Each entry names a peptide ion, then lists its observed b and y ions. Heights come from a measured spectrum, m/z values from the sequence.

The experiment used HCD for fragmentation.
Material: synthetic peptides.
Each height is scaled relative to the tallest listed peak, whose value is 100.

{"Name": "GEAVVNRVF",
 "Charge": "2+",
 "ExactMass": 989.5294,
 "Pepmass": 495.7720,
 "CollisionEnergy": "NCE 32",
 "ions": [[166.09, 6, "y1"], [187.07, 49, "b2"], [258.11, 44, "b3"], [265.15, 1, "y2"], [317.69, 2, "y5²⁺"], [357.18, 7, "b4"], [363.70, 1, "b7²⁺"], [367.22, 1, "y6²⁺"], [402.74, 1, "y7²⁺"], [413.23, 1, "b8²⁺"], [421.26, 4, "y3"], [456.25, 1, "b5"], [535.30, 32, "y4"], [634.37, 100, "y5"], [726.39, 6, "b7"], [733.44, 34, "y6"], [804.47, 40, "y7"], [825.46, 2, "b8"]]}

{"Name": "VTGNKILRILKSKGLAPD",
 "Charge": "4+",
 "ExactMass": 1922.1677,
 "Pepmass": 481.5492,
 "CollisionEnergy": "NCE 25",
 "ions": [[134.04, 1, "y1"], [201.12, 4, "b2"], [231.10, 24, "y2"], [302.13, 1, "y3"], [370.24, 1, "b10³⁺"], [372.19, 1, "b4"], [412.94, 1, "b11³⁺"], [484.65, 1, "b13³⁺"], [498.32, 2, "b9²⁺"], [500.28, 1, "b5"], [541.35, 3, "b15³⁺"], [554.86, 1, "b10²⁺"], [565.03, 100, "b16³⁺"], [575.02, 14, "y16³⁺"], [608.71, 22, "y17³⁺"], [618.91, 1, "b11²⁺"], [655.91, 1, "y12²⁺"], [687.37, 1, "y7"], [712.45, 1, "y13²⁺"], [776.50, 1, "y14²⁺"]]}

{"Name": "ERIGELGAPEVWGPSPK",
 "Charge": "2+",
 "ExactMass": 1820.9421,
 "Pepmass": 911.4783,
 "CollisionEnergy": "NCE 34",
 "ions": [[147.11, 13, "y1"], [244.17, 100, "y2"], [286.15, 8, "b2"], [331.20, 6, "y3"], [428.25, 22, "y4"], [485.27, 65, "y5"], [526.77, 6, "b10²⁺"], [585.30, 14, "b5"], [671.35, 33, "y6"], [697.86, 7, "b13²⁺"], [698.38, 8, "b6"], [755.40, 6, "b7"], [770.42, 14, "y7"], [826.44, 27, "b8"], [846.96, 14, "y16²⁺"], [996.51, 14, "y9"], [1052.54, 46, "b10"], [1124.57, 10, "y11"], [1151.61, 29, "b11"], [1237.66, 5, "y12"], [1337.68, 24, "b12"], [1366.70, 15, "y13"], [1394.71, 34, "b13"], [1536.81, 5, "y15"], [1578.79, 19, "b15"]]}

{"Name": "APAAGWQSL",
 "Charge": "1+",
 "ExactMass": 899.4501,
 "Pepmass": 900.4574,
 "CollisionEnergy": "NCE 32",
 "ions": [[132.10, 7, "y1"], [169.10, 38, "b2"], [240.13, 80, "b3"], [311.17, 40, "b4"], [347.19, 24, "y3"], [368.19, 51, "b5"], [533.27, 7, "y4"], [554.27, 100, "b6"], [661.33, 12, "y6"], [682.33, 67, "b7"], [769.36, 18, "b8"], [829.42, 27, "y8"]]}

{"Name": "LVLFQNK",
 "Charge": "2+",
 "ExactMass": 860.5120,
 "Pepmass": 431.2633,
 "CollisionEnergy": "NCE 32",
 "ions": [[147.11, 4, "y1"], [213.16, 45, "b2"], [261.16, 46, "y2"], [325.19, 2, "y5²⁺"], [326.24, 2, "b3"], [389.21, 31, "y3"], [536.28, 47, "y4"], [649.37, 100, "y5"], [748.44, 19, "y6"]]}

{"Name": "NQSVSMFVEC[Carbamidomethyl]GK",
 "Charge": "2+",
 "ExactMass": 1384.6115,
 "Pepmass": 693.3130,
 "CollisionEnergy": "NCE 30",
 "ions": [[147.11, 8, "y1"], [204.13, 12, "y2"], [243.11, 70, "b2"], [330.14, 16, "b3"], [364.16, 49, "y3"], [493.21, 38, "y4"], [592.28, 30, "y5"], [739.34, 39, "y6"], [870.38, 24, "y7"], [957.42, 100, "y8"], [1056.49, 34, "y9"], [1143.52, 78, "y10"]]}

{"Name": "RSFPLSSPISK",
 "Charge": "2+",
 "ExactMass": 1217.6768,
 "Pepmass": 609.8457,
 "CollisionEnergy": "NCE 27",
 "ions": [[147.11, 28, "y1"], [234.14, 85, "y2"], [301.18, 6, "b5²⁺"], [347.23, 3, "y3"], [391.21, 7, "b3"], [436.73, 6, "b8²⁺"], [444.28, 37, "y4"], [493.28, 5, "b9²⁺"], [531.31, 11, "y5"], [536.79, 4, "b10²⁺"], [601.35, 63, "b5"], [618.35, 11, "y6"], [688.38, 11, "b6"], [775.41, 79, "b7"], [828.48, 9, "y8"], [985.55, 100, "b9"], [1062.58, 7, "y10"], [1072.58, 40, "b10"]]}

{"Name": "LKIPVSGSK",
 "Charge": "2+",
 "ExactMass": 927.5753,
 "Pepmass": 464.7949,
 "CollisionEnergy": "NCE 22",
 "ions": [[147.11, 1, "y1"], [234.14, 1, "y2"], [242.19, 59, "b2"], [287.66, 1, "y6²⁺"], [291.17, 1, "y3"], [344.21, 2, "y7²⁺"], [355.27, 40, "b3"], [378.20, 2, "y4"], [408.25, 16, "y8²⁺"], [452.32, 1, "b4"], [477.27, 1, "y5"], [551.39, 1, "b5"], [574.32, 100, "y6"], [638.42, 1, "b6"], [687.40, 71, "y7"], [782.48, 1, "b8"], [815.50, 3, "y8"]]}

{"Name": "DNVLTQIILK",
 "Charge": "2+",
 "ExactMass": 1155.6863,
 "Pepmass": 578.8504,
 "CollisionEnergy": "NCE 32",
 "ions": [[147.11, 8, "y1"], [230.08, 100, "b2"], [260.20, 9, "y2"], [329.15, 25, "b3"], [358.24, 1, "y6²⁺"], [373.28, 10, "y3"], [414.78, 1, "y7²⁺"], [442.23, 1, "b4"], [486.36, 6, "y4"], [543.28, 1, "b5"], [614.42, 6, "y5"], [671.34, 1, "b6"], [715.47, 40, "y6"], [784.42, 1, "b7"], [828.56, 37, "y7"], [897.50, 1, "b8"], [927.62, 8, "y8"]]}

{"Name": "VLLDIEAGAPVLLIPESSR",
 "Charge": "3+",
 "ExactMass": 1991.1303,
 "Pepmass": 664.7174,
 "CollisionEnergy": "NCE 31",
 "ions": [[175.12, 5, "y1"], [213.16, 8, "b2"], [262.15, 1, "y2"], [288.14, 17, "y5²⁺"], [326.24, 2, "b3"], [344.68, 2, "y6²⁺"], [349.18, 6, "y3"], [441.27, 5, "b4"], [478.23, 3, "y4"], [554.35, 2, "b5"], [555.83, 2, "y10²⁺"], [575.28, 100, "y5"], [683.40, 1, "b6"], [688.36, 21, "y6"], [754.43, 3, "b7"], [801.45, 17, "y7"], [811.46, 3, "b8"], [882.49, 20, "b9"], [914.53, 9, "y8"], [979.55, 2, "b10"], [1013.60, 1, "y9"], [1078.61, 9, "b11"], [1110.65, 7, "y10"], [1191.70, 4, "b12"]]}

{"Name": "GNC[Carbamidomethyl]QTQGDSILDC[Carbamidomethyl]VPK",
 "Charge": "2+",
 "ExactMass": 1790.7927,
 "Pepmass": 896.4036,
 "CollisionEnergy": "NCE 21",
 "ions": [[244.17, 100, "y2"], [332.10, 21, "b3"], [343.23, 12, "y3"], [460.16, 16, "b4"], [503.26, 24, "y4"], [561.21, 30, "b5"], [618.29, 53, "y5"], [689.27, 24, "b6"], [731.38, 54, "y6"], [810.87, 65, "y14²⁺"], [931.49, 35, "y8"], [1046.52, 19, "y9"], [1061.43, 14, "b10"], [1103.54, 89, "y10"], [1174.52, 26, "b11"], [1231.60, 53, "y11"], [1332.65, 44, "y12"], [1449.57, 13, "b13"], [1548.64, 43, "b14"]]}

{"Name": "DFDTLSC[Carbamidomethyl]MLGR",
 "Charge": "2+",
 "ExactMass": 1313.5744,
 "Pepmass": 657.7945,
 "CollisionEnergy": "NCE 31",
 "ions": [[175.12, 5, "y1"], [232.14, 19, "y2"], [263.10, 29, "b2"], [318.65, 1, "y5²⁺"], [345.22, 8, "y3"], [362.17, 1, "y6²⁺"], [378.13, 17, "b3"], [418.71, 1, "y7²⁺"], [476.26, 8, "y4"], [479.18, 16, "b4"], [592.26, 2, "b5"], [636.30, 24, "y5"], [679.29, 1, "b6"], [723.33, 100, "y6"], [836.41, 39, "y7"], [937.46, 34, "y8"], [1052.49, 43, "y9"]]}